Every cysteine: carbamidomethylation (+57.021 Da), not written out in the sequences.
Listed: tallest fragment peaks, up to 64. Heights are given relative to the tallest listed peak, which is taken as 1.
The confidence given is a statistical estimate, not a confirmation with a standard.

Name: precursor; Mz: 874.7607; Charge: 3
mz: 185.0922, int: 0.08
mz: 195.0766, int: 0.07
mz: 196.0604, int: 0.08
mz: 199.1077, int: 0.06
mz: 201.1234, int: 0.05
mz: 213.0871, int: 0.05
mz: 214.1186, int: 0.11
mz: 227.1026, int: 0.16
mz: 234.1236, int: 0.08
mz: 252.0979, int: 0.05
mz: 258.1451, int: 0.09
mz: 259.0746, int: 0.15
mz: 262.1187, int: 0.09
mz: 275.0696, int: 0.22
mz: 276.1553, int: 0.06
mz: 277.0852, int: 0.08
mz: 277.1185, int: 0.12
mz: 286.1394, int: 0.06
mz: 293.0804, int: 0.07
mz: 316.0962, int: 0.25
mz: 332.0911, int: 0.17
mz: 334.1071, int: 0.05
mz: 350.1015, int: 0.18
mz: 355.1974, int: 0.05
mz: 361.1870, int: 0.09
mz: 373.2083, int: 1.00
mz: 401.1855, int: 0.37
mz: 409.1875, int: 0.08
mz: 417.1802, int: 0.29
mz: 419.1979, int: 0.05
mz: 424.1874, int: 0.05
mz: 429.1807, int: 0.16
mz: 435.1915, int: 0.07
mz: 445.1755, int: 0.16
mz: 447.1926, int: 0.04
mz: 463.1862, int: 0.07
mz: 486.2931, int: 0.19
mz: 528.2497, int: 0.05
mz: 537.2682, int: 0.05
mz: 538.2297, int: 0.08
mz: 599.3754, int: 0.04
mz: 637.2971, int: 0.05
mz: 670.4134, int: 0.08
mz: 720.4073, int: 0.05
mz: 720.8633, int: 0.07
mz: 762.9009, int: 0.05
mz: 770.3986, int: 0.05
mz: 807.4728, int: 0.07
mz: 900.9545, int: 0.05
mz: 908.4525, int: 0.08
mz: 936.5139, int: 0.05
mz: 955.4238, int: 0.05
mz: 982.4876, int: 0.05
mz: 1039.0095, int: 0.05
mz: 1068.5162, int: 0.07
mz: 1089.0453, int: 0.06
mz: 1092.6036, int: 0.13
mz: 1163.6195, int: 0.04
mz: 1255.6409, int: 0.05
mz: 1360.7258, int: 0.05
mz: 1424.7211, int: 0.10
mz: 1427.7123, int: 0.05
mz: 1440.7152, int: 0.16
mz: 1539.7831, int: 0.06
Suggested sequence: EM[Oxidation]GIVNFFEVGQM[Dioxidation]GVEHALLPEK
Confidence in the match: 90%
PTMs: oxidation on M2 and dioxidation on M13; Calculated mass: 2621.2506 Da; Precursor error: +3.7 ppm; Intensity explained: 61%; Backbone bonds with an ion: 16 of 22; Protein match: 3-isopropylmalate dehydratase large subunit (leuC, A3DHI4); Species: Acetivibrio thermocellus
Fragment assignments: 199.1077 is int. PE-CO, 213.0871 is b2-CH4SO, 214.1186 is int. VN, 227.1026 is int. PE, 234.1236 is int. NF-CO, 258.1451 is y2-H2O, 259.0746 is b2-H2O, 262.1187 is int. NF, 276.1553 is y2, 277.0852 is b2, 277.1185 is int. FE, 286.1394 is int. EVG, 316.0962 is b3-H2O, 334.1071 is b3, 355.1974 is y3-H2O, 361.1870 is int. VNF, 373.2083 is y3, 409.1875 is int. NFF, 419.1979 is a4, 424.1874 is int. FFE, 429.1807 is b4-H2O, 447.1926 is b4, 486.2931 is y4, 528.2497 is b5-H2O, 538.2297 is int. NFFE, 599.3754 is y5, 670.4134 is y6, 720.8633 is y13++, 770.3986 is y14++, 807.4728 is y7, 908.4525 is y16++, 936.5139 is y8, 1039.0095 is y18++, 1092.6036 is y10, 1255.6409 is y11, 1440.7152 is y13, 1539.7831 is y14

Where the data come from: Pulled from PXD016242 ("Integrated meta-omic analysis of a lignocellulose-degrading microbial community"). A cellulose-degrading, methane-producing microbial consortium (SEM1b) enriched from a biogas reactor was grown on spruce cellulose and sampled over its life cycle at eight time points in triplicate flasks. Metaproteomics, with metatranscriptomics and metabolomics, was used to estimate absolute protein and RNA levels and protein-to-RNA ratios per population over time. Sample conditions: organism: SEM1b microbial consortium (Ruminiclostridium thermocellum, Coprothermobacter proteolyticus, Methanothermobacter thermautotrophicus and others); material: cells from culture; medium: spruce cellulose medium; time: 38 h. Protein digestion was performed with trypsin. The instrument was Q Exactive, and the fragmentation method was HCD.